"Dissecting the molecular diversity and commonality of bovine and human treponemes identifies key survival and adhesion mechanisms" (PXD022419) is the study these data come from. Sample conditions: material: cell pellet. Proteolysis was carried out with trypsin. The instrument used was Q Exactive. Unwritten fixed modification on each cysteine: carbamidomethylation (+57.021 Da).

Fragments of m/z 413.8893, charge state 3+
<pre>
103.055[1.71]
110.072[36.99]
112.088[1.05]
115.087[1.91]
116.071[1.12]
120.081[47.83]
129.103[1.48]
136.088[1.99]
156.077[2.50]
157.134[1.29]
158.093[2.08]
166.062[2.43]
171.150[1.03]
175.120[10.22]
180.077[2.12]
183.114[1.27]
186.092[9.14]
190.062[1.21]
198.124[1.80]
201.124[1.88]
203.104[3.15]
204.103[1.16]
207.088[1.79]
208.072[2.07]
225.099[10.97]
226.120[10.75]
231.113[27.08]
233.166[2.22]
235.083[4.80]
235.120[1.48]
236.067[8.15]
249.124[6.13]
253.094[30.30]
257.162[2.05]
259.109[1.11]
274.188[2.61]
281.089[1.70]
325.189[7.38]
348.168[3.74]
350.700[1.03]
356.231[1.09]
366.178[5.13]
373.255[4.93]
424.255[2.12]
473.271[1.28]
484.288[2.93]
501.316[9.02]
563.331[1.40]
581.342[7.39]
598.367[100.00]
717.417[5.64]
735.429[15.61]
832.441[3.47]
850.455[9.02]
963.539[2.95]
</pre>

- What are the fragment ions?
  imm. H 110.072
imm. R-NH3 112.088
imm. F 120.081
y1-NH3 158.093
y1 175.120
internal PQ-CO 198.124
internal DH-CO 225.099
internal PQ 226.120
internal HP 235.120
a2 249.124
internal DH 253.094
y2-NH3 257.162
b2-H2O 259.109
y2 274.188
internal PQV 325.189
y3-NH3 356.231
internal IDH 366.178
y3 373.255
internal PQVV 424.255
y8-H2O(2+) 473.271
y4-NH3 484.288
y4 501.316
y5-NH3 581.342
y5 598.367
y6 735.429
y7-H2O 832.441
y7 850.455
y8 963.539

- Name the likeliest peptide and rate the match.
  EFIDHPQVVR
Confidence: 99%
Other contenders: none

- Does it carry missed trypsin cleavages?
  Missed cleavages: none.

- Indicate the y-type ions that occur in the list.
  y1, y2, y3, y4, y5, y6, y7 and y8.